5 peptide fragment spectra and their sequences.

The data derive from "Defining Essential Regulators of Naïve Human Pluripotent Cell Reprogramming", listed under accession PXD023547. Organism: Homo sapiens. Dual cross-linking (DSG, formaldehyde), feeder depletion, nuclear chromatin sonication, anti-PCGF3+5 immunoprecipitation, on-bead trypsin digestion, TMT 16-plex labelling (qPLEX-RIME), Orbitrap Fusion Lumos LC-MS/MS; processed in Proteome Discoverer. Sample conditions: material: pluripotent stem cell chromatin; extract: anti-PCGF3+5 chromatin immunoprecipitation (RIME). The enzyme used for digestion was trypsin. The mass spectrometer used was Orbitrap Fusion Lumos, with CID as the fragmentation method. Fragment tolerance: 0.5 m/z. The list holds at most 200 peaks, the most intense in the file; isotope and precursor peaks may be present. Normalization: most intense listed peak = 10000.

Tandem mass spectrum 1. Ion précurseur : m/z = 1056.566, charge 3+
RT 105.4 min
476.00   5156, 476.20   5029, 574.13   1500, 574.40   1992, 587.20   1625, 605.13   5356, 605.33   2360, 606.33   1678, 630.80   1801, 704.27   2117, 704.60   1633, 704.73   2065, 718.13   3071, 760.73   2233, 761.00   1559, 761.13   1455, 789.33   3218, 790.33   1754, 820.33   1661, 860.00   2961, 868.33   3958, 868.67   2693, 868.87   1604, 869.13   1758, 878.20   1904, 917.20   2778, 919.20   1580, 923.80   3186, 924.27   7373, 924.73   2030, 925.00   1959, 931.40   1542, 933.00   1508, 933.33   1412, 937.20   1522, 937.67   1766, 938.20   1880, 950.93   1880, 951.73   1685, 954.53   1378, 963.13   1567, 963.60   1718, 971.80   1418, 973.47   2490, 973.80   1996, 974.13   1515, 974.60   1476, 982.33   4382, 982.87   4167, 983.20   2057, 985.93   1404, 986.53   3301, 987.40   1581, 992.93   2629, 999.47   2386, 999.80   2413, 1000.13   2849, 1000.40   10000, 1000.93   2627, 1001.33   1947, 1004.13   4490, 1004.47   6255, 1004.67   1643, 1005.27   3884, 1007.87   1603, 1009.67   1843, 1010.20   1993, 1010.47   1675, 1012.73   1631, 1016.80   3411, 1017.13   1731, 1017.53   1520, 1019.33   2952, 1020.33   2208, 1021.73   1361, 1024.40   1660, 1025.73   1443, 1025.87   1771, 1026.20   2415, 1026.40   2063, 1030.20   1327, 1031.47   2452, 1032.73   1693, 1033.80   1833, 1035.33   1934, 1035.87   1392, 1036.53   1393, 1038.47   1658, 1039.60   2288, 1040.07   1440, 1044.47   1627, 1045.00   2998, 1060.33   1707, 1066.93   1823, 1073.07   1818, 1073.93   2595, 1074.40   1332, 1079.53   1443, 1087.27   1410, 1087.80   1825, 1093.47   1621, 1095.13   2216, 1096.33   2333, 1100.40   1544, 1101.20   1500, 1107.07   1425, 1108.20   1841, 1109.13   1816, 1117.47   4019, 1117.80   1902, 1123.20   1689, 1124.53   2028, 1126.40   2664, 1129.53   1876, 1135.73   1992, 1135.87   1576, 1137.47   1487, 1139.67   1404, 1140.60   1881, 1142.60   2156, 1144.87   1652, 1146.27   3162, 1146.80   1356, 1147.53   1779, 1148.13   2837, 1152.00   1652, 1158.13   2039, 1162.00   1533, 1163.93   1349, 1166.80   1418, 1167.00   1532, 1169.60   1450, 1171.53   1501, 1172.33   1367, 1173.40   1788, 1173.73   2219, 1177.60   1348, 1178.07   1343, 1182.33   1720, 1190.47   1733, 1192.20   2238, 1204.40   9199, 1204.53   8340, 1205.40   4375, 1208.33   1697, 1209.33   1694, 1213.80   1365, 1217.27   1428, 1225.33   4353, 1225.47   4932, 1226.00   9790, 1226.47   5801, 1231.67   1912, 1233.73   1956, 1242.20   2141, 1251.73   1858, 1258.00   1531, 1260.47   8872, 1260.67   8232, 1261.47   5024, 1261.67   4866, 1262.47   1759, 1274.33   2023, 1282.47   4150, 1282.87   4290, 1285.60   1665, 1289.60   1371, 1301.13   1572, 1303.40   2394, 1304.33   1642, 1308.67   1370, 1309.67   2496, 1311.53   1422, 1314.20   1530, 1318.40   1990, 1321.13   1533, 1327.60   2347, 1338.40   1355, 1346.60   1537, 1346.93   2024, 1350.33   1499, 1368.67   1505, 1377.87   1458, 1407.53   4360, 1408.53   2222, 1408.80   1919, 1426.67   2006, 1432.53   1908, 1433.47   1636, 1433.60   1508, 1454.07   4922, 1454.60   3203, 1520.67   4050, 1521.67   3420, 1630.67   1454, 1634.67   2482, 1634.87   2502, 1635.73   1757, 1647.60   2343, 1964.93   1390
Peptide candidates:
  (+304.21)-DLGMVVDLIFLNTEVSLSQALEDVSR, 0.99
Modifications: a TMTpro tag on the N-terminus
Chemical formula: C133[13C]7H232N32[15N]2O46S
Theoretical neutral mass: 3166.6756 Da
Explained intensity: 25%
Protein match: Nuclear receptor coactivator 5 (NCOA5, Q9HCD5)
Marked peaks: b20^2 at 1226.00; y11 at 1204.40; b9 at 1260.47; y9 at 1004.47; y5 at 605.13; y4 at 476.00; b24^2 at 1454.07; b15^2 at 982.33; b10 at 1407.53; b21^2 at 1282.47; b11 at 1520.67; y10 at 1117.47; b13^2 at 868.33; b11 13C at 1521.67; y7 at 789.33; b14-H2O^2 at 923.80; y6 at 718.13; y8 at 917.20; b12 at 1634.87; y12 at 1303.40; y15 at 1647.60; b10 13C at 1408.53; y13 at 1432.53; b8 at 1147.53; b16^2 at 1025.87; b12 13C at 1635.73; y7 13C at 790.33; b5 at 820.33; y12 13C at 1304.33; y13 13C at 1433.47; b6 at 919.20; b22^2 at 1346.60; b14^2 at 933.00; y17^2 at 954.53; y23^2 at 1289.60

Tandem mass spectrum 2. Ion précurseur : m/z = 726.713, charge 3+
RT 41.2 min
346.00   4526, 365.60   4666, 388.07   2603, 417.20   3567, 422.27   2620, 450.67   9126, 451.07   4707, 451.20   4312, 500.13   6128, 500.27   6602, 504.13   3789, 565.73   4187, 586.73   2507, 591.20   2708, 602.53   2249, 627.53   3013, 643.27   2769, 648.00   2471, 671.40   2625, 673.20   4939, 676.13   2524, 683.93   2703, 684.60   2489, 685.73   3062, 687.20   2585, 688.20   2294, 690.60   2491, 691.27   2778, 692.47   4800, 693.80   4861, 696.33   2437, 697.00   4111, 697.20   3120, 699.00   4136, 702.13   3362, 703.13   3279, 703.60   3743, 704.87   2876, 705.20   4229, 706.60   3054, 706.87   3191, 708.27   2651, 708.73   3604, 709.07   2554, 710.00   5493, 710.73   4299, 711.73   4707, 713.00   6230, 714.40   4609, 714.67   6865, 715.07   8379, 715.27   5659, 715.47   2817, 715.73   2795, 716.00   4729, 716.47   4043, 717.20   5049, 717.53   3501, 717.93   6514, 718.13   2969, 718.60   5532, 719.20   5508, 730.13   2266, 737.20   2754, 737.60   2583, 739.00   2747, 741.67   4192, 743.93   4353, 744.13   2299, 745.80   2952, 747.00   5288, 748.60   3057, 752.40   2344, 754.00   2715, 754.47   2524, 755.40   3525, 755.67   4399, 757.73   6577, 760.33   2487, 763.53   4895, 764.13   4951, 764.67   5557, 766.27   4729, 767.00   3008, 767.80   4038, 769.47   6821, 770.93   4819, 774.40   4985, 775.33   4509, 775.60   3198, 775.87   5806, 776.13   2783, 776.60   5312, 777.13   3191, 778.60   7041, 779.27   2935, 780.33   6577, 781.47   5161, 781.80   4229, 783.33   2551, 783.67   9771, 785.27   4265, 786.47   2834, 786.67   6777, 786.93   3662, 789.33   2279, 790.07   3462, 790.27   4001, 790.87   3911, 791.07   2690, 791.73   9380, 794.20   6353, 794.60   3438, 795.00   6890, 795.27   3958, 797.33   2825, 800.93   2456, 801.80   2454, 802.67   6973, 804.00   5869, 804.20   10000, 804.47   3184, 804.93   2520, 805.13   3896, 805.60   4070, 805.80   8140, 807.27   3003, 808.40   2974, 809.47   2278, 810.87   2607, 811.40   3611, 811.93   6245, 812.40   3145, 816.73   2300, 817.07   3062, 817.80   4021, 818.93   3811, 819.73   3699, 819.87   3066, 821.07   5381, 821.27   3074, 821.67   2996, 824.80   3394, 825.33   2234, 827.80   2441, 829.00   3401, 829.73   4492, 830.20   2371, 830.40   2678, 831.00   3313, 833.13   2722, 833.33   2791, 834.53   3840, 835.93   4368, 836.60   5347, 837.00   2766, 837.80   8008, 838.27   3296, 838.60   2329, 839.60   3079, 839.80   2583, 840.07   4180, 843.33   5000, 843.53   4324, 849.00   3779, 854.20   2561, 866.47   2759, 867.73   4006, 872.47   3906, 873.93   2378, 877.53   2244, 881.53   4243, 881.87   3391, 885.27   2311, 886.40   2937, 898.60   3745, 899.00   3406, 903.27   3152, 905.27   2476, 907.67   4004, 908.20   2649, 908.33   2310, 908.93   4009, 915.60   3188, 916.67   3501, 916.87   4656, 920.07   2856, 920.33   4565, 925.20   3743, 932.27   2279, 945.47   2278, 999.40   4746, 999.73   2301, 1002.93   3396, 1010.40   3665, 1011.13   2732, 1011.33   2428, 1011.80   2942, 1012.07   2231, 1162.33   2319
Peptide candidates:
  (+304.21)-TPQVIGVMQSQNSSAGNR, 0.90
Modifications: a TMTpro tag on the N-terminus
Chemical formula: C83[13C]7H153N27[15N]2O31S
Theoretical neutral mass: 2177.1184 Da
Explained intensity: 6%
Protein match: Cleavage and polyadenylation specificity factor subunit 4 (CPSF4, O95639)
Marked peaks: y15^2 at 774.40; y9 at 920.33; b5 at 843.53; b14^2 at 881.53; y7 at 705.20; y5 at 504.13; y4 at 417.20; b12^2 at 794.60; y8 at 833.33; y6 at 591.20; b11^2 at 737.60; b7 at 999.73; b16^2 at 945.47

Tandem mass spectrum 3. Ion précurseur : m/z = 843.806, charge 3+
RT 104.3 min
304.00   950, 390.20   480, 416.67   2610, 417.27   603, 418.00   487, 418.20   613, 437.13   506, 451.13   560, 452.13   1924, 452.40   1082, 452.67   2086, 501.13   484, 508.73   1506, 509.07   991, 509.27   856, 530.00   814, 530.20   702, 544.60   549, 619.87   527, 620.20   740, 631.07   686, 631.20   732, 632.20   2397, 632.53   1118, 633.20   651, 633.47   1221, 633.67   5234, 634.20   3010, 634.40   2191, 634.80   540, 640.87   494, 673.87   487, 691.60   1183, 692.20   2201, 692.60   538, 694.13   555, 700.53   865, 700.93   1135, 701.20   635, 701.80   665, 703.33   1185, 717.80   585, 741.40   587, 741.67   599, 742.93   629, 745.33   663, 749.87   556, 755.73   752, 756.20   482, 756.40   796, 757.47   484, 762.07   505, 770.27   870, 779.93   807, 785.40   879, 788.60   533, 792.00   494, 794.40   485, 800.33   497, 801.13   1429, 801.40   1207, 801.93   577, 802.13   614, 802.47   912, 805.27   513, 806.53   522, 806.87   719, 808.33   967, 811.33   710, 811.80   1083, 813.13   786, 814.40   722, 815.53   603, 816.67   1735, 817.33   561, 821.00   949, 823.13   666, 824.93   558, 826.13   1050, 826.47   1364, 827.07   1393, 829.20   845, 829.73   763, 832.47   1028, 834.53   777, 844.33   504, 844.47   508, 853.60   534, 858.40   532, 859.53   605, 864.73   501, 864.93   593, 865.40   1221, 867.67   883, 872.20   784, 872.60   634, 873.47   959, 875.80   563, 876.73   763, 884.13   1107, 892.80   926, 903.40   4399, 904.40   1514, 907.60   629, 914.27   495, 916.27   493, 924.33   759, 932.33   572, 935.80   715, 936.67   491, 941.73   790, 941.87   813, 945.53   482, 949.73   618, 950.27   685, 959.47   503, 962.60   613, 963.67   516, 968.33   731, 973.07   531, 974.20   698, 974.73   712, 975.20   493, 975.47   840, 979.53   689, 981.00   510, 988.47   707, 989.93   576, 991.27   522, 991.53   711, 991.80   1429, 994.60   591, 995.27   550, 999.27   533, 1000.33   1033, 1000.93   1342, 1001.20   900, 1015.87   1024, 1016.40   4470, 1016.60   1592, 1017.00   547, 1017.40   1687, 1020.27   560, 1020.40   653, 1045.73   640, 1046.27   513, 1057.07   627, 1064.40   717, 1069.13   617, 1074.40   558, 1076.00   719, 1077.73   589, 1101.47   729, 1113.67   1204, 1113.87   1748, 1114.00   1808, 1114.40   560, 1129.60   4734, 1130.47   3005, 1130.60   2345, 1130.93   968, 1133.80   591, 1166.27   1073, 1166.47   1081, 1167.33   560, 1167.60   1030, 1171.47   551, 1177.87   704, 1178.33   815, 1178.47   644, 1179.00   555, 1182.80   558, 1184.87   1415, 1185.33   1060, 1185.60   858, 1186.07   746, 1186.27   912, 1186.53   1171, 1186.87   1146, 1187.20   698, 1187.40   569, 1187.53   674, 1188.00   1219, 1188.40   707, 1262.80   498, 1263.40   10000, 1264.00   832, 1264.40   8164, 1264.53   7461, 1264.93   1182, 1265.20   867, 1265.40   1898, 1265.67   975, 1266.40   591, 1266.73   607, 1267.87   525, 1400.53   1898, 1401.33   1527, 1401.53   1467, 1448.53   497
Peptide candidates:
  (+304.21)-ITLAEALLHPFFAGLTPEER, 0.99
Modifications: a TMTpro tag on the N-terminus
Chemical formula: C112[13C]7H186N26[15N]2O32
Theoretical neutral mass: 2528.3964 Da
Explained intensity: 23%
Protein match: Dual specificity protein kinase CLK3 (CLK3, P49761)
Marked peaks: y11 at 1263.40; b8 at 1129.60; b7 at 1016.40; b6 at 903.40; b9^2 at 634.20; b8 13C at 1130.47; b3 or y11^2 at 632.20; y12 at 1400.53; b18^2 at 1113.87; y12 13C at 1401.33; b6 13C at 904.40; y7 at 801.13; b4 at 703.33; y12^2 at 700.93; y10 at 1166.47; b5 at 832.47; y2 at 304.00; b19^2 at 1178.33; y4 at 530.00; y5 at 631.20; b1 at 418.20; y10 13C at 1167.33

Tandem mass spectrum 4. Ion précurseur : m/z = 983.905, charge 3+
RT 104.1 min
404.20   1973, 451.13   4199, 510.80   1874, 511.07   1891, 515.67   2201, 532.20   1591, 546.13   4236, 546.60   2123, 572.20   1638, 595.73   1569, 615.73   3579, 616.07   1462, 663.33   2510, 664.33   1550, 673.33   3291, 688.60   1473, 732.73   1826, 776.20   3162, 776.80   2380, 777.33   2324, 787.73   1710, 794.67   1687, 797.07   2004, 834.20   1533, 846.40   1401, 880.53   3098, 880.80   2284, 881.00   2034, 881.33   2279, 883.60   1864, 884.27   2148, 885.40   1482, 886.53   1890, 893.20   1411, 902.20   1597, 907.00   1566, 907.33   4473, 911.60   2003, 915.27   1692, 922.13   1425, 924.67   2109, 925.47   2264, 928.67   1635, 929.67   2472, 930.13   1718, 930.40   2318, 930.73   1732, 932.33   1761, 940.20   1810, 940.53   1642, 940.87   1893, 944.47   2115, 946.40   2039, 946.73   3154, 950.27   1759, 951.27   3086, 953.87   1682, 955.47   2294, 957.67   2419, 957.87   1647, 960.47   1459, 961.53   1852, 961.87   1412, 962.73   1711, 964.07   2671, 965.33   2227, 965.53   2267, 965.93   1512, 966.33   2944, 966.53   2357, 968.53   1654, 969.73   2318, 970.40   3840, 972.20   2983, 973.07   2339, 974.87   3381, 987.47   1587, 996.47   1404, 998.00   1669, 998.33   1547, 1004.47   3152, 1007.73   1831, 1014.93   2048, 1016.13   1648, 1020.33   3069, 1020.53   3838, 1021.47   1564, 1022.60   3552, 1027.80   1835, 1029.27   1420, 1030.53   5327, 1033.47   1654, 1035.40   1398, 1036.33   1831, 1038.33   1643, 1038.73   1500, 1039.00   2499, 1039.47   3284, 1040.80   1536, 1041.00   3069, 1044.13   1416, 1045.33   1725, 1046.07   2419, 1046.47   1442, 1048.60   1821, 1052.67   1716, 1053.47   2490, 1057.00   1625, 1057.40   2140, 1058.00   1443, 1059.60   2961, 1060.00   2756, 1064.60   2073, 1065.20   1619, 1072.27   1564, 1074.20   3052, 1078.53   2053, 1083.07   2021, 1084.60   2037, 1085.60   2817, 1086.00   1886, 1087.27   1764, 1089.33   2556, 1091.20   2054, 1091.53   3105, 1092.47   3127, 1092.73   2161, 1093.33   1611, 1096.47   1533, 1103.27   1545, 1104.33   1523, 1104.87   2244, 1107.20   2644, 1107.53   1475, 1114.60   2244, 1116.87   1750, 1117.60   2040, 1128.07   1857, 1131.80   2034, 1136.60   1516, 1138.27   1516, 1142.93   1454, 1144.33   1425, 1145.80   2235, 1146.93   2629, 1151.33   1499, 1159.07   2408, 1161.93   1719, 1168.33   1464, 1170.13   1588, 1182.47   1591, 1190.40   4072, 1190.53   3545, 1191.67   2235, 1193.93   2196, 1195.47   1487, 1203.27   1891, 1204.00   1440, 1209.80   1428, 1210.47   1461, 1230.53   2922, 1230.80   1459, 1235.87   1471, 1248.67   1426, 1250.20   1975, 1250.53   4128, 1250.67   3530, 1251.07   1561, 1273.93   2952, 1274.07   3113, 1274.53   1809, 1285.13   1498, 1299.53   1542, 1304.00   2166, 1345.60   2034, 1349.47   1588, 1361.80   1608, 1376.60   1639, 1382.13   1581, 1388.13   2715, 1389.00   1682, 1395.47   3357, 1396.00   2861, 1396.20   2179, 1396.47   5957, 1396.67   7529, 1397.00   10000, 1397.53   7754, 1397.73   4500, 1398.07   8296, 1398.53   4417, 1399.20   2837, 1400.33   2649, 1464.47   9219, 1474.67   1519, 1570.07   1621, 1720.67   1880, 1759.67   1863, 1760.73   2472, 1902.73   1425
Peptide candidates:
  (+304.21)-VQMIMLAVGEVEDSIFK(+304.21)K(+304.21), 0.99
Modifications: a TMTpro tag on the N-terminus, a TMTpro tag on K17 and a TMTpro tag on K18
Chemical formula: C115[13C]21H228N24[15N]6O36S2
Theoretical neutral mass: 2948.6901 Da
Explained intensity: 14%
Protein match: 5'-3' exoribonuclease 2 (XRN2, Q9H0D6)
Marked peaks: y3 at 1030.53; b5 at 907.33; y1 at 451.13; b17^2 at 1250.53; b8 at 1190.40; b6 at 1020.53; y5^2 or b9-H2O^2 at 615.73; y13^2 at 1022.60; y6^2 at 673.33; b4 at 776.20; y17^2 at 1274.07; b7 at 1091.53; y10^2 at 880.53; y12^2 at 965.53; y6 at 1345.60; b1 at 404.20; y11^2 at 930.13; b10 at 1376.60; b2 at 532.20; b6 13C at 1021.47; y7 at 1474.67; b15^2 at 960.47; y16^2 at 1209.80

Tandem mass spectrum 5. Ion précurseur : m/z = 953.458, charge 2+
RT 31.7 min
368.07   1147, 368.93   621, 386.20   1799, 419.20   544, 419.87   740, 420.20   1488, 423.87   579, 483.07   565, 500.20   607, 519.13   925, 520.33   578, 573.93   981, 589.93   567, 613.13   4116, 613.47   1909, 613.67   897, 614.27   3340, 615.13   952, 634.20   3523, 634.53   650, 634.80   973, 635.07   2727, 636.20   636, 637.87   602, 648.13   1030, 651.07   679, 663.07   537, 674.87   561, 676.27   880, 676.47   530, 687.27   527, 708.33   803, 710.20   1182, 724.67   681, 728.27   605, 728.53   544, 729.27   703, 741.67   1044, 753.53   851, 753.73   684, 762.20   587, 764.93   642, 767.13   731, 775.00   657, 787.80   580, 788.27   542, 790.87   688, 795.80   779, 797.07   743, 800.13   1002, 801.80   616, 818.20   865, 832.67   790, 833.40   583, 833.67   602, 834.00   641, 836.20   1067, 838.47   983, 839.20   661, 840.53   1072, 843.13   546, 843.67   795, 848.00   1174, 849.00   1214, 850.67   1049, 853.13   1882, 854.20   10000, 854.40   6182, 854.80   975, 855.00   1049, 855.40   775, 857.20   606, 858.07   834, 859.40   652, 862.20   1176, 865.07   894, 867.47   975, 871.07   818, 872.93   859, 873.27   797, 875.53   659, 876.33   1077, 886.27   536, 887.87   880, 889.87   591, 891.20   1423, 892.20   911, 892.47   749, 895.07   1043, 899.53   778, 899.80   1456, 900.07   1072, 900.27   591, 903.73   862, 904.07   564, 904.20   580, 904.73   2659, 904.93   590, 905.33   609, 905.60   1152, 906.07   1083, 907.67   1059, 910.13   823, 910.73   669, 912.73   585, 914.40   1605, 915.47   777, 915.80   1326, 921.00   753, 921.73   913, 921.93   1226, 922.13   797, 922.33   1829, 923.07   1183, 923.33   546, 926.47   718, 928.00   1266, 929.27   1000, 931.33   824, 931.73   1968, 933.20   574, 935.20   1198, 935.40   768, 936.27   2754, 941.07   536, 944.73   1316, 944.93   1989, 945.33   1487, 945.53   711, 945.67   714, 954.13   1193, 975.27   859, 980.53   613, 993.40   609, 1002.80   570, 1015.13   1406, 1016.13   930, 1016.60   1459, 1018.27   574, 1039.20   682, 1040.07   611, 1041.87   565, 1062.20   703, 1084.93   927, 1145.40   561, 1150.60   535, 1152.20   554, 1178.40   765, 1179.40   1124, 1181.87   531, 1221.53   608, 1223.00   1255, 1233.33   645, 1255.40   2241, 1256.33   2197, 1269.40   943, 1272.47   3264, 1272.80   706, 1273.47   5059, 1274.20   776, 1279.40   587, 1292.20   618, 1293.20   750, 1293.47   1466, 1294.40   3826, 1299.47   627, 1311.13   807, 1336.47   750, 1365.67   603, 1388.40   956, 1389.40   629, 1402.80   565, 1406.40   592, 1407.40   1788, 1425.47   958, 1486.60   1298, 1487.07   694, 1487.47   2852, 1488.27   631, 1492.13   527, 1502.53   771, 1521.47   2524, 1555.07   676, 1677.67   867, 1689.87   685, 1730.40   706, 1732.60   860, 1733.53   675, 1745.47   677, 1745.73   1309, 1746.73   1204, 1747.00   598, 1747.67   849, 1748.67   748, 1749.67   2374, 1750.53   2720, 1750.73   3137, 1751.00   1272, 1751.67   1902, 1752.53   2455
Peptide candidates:
  (+304.21)-DVDQETGEDLNPNR, 0.90
Modifications: a TMTpro tag on the N-terminus
Chemical formula: C71[13C]7H125N21[15N]2O32
Theoretical neutral mass: 1904.9037 Da
Explained intensity: 13%
Protein match: ATP-dependent RNA helicase DHX8 (DHX8, Q14562)
Marked peaks: y5 at 613.13; b3 at 634.20; y11 at 1272.47; y3 at 386.20; y8 at 914.40; b1 at 420.20; b9 at 1293.47; b5 at 891.20; y13 at 1486.60; y3-H2O at 368.07; b2 at 519.13; b5 13C at 892.20; b6-NH3 at 975.27; b5-H2O at 873.27; y8 13C at 915.47; b11-H2O at 1502.53; b8 at 1178.40; y7-H2O at 839.20; y4 at 500.20; y6 at 728.27; b4 at 762.20